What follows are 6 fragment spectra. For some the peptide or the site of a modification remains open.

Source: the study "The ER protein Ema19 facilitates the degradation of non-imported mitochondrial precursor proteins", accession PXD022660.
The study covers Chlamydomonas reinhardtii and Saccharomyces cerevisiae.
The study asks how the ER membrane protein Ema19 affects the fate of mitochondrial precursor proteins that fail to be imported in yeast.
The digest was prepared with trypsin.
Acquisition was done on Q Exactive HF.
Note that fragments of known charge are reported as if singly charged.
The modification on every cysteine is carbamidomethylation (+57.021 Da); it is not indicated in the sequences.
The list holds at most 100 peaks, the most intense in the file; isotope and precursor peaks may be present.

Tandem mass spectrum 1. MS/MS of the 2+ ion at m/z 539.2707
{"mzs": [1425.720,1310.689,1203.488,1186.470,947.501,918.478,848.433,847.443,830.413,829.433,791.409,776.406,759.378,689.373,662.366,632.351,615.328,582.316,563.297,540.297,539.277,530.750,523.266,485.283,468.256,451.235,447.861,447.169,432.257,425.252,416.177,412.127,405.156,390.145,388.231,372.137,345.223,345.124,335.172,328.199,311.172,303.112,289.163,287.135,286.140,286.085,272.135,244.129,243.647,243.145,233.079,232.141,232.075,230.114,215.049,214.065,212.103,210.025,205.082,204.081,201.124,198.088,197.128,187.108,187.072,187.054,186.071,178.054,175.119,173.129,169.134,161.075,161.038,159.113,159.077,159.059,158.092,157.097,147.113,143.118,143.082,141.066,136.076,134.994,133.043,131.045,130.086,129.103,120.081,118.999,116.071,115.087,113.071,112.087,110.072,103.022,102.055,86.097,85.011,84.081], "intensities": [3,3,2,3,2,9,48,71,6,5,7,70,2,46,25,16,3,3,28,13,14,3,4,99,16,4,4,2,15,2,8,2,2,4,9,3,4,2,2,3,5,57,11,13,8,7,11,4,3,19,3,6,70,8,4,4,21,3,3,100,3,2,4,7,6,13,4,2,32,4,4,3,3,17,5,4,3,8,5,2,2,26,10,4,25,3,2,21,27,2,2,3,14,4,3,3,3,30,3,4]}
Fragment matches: 175.119 -> y1 +R; 232.141 -> y2 +G; 345.223 -> y3 +I; 432.257 -> y4 +S; 563.297 -> y5 +M; 662.366 -> y6 +V; 791.409 -> y7 +E; 848.433 -> y8 +G; 947.501 -> y9 +V; 131.045 -> b1 +[Carbamyl]-S; 230.114 -> b2 +V; 287.135 -> b3 +G; 416.177 -> b4 +E; 158.092 -> y1-NH3; 328.199 -> y3-NH3; 830.413 -> y8-H2O; 212.103 -> b2-H2O; 286.140 -> int VGE; 86.097 -> imm. L/I; 102.055 -> imm. E; 112.087 -> imm. R-NH3
Candidate: [Carbamyl]-SVGEVMSIGR
Confidence in the match: fairly confident, 90%
Other candidates: none
Chemical formula: C43H76N14O16S
Precursor error: -1.5 ppm
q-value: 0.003
Measured neutral mass: 1076.527 Da

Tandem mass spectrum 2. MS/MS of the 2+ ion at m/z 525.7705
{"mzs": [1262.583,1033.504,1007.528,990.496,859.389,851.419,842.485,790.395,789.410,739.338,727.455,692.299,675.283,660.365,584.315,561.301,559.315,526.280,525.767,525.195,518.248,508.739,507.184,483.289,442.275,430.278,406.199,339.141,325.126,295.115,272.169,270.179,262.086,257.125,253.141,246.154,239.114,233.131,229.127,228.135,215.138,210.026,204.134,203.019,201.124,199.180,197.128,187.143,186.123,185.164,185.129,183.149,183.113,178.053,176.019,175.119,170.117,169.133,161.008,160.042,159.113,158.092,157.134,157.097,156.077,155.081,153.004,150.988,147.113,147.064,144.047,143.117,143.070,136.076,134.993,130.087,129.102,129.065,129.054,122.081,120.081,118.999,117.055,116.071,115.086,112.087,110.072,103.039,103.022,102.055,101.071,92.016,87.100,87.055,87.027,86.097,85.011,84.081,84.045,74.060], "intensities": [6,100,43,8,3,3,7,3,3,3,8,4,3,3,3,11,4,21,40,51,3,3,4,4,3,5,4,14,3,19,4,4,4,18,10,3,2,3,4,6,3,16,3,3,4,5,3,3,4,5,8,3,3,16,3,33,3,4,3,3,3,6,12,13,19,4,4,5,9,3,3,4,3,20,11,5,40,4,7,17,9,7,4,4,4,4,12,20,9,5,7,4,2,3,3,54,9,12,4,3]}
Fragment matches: 175.119 -> y1 +R; 246.154 -> y2 +A; 430.278 -> y4 +AI; 559.315 -> y5 +E; 851.419 -> y7 +YE; 692.299 -> b5; 158.092 -> y1-NH3; 229.127 -> y2-NH3; 675.283 -> b5-NH3; 859.389 -> b7-NH3; 525.767 -> prec^2+; 84.045 -> imm. E-H2O; 86.097 -> imm. L/I; 102.055 -> imm. E; 112.087 -> imm. R-NH3; 136.076 -> imm. Y; 87.100 -> imm. L/I 13C
Candidate: [Carbamyl]-RYEEAIAR
Confidence in the match: leaning, 65%
Other candidates: none
Measured neutral mass: 1049.526 Da

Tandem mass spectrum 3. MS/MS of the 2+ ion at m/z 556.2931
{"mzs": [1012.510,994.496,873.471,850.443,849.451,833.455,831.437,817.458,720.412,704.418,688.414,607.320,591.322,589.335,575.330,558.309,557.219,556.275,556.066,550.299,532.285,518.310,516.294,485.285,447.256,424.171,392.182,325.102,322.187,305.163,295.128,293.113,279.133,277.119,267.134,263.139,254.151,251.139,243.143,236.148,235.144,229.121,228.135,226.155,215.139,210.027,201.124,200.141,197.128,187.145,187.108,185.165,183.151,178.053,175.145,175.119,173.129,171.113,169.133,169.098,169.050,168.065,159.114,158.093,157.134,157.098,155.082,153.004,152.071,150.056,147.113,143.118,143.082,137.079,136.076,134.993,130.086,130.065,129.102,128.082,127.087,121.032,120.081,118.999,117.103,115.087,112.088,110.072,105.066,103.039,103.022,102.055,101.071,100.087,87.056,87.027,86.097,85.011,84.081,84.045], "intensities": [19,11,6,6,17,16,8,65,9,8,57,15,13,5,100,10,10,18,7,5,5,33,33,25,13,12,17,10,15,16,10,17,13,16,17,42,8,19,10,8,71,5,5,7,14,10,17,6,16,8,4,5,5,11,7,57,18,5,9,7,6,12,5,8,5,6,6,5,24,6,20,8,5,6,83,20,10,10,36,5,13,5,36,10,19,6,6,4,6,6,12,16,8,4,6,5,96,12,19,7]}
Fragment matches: 175.119 -> y1 +R; 607.320 -> y5; 849.451 -> y7 +EI; 263.139 -> b2 +YV; 392.182 -> b3 +E; 158.093 -> y1-NH3; 831.437 -> y7-H2O; 235.144 -> a2; 84.045 -> imm. E-H2O; 86.097 -> imm. L/I; 102.055 -> imm. E; 112.088 -> imm. R-NH3; 120.081 -> imm. F; 136.076 -> imm. Y; 137.079 -> imm. Y 13C; 236.148 -> a2 13C
Candidate: YVEIFP[Oxidation]ATR
Confidence in the match: doubtful, 35%
Other candidates: none
Measured neutral mass: 1110.572 Da

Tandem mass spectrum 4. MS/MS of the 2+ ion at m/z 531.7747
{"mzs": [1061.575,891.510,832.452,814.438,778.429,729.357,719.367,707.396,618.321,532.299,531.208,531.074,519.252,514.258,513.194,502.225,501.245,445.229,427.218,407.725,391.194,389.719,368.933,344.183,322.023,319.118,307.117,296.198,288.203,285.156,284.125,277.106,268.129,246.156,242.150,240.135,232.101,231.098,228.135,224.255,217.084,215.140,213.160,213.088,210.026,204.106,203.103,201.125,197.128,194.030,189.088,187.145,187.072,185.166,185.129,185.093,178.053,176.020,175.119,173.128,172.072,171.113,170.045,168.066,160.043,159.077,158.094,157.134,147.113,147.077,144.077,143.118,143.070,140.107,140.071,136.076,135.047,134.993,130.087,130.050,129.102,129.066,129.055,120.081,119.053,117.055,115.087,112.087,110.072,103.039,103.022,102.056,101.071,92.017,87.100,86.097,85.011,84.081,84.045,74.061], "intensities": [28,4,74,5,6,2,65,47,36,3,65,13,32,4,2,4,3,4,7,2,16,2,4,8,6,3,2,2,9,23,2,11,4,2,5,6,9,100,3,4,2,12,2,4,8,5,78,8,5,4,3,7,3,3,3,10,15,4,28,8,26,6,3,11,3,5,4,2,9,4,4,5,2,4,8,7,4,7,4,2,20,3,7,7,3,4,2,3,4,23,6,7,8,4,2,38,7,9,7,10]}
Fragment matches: 175.119 -> y1 +R; 391.194 -> y3 +SE; 519.252 -> y4 +Q; 618.321 -> y5 +V; 719.367 -> y6 +T; 832.452 -> y7 +L; 231.098 -> b2 +TE; 344.183 -> b3 +L; 445.229 -> b4 +T; 158.094 -> y1-NH3; 501.245 -> y4-H2O; 502.225 -> y4-NH3; 814.438 -> y7-H2O; 407.725 -> y7-H2O^2+; 213.088 -> b2-H2O; 427.218 -> b4-H2O; 74.061 -> a1; 203.103 -> a2; 173.128 -> int TV-CO; 187.145 -> int LT-CO; 189.088 -> int SE-CO; 197.128 -> int LT-H2O; 201.125 -> int TV; 215.140 -> int LT; 217.084 -> int SE; 228.135 -> int VQ; 84.045 -> imm. E-H2O; 86.097 -> imm. L/I; 101.071 -> imm. Q; 102.056 -> imm. E; 112.087 -> imm. R-NH3; 87.100 -> imm. L/I 13C; 204.106 -> a2 13C; 232.101 -> b2 13C
Candidate: TELTVQSER
Confidence in the match: confident, 99%
Other candidates: none
Chemical formula: C43H75N13O18
Precursor error: -0.4 ppm
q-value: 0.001
Measured neutral mass: 1061.535 Da

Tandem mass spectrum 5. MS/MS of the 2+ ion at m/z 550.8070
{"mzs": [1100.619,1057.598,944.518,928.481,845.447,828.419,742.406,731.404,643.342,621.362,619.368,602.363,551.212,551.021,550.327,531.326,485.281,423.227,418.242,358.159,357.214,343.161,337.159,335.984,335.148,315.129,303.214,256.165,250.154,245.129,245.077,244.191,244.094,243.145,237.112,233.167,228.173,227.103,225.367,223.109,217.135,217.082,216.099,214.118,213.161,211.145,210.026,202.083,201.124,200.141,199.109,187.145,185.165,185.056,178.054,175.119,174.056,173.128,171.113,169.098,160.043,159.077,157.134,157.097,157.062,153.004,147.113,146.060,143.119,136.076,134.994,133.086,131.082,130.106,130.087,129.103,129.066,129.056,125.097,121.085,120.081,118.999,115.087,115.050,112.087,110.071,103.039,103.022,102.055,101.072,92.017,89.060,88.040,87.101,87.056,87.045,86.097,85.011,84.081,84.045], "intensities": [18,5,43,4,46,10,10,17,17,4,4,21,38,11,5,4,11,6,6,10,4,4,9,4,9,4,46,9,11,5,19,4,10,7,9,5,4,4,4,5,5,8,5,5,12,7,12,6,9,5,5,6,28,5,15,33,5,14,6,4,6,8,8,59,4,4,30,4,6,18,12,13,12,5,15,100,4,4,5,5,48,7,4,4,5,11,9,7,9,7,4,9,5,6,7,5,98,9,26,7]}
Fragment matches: 175.119 -> y1 +R; 303.214 -> y2 +K; 418.242 -> y3 +D; 531.326 -> y4 +L; 602.363 -> y5 +A; 731.404 -> y6 +E; 845.447 -> y7 +N; 423.227 -> y7^2+; 944.518 -> y8 +V; 157.097 -> b1 +[Carbamyl]-I; 256.165 -> b2 +V; 828.419 -> y7-NH3; 129.103 -> a1; 228.173 -> a2; 214.118 -> int VN; 216.099 -> int NE-CO; 244.094 -> int NE; 315.129 -> int NEA; 343.161 -> int VNE; 357.214 -> int LDK; 84.045 -> imm. E-H2O; 84.081 -> imm. K-NH3; 86.097 -> imm. L/I; 87.056 -> imm. N; 88.040 -> imm. D; 102.055 -> imm. E; 112.087 -> imm. R-NH3; 87.101 -> imm. L/I 13C; 130.106 -> a1 13C
Candidate: [Carbamyl]-IVNEALDKR
Confidence in the match: fairly confident, 85%
Other candidates: none
Chemical formula: C46H81N15O16
Precursor error: +0.8 ppm
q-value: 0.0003
Measured neutral mass: 1099.599 Da

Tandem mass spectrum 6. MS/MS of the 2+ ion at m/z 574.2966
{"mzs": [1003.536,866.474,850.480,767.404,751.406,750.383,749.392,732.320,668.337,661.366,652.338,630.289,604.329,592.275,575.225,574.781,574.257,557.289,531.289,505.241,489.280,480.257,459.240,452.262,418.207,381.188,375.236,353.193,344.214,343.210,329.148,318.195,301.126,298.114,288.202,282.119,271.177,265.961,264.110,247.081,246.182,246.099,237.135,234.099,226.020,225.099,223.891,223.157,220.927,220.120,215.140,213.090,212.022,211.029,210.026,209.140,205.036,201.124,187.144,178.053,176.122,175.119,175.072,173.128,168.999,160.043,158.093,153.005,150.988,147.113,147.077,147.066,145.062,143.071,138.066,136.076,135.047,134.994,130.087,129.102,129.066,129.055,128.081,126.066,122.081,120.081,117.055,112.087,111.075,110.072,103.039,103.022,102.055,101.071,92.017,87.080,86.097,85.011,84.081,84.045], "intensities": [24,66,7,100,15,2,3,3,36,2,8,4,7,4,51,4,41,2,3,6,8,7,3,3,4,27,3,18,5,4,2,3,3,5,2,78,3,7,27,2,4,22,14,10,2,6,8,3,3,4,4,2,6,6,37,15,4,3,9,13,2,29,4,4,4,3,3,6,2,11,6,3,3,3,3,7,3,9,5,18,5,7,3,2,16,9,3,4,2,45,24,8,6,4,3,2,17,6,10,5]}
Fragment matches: -
Candidate: unidentified
Measured neutral mass: 1146.579 Da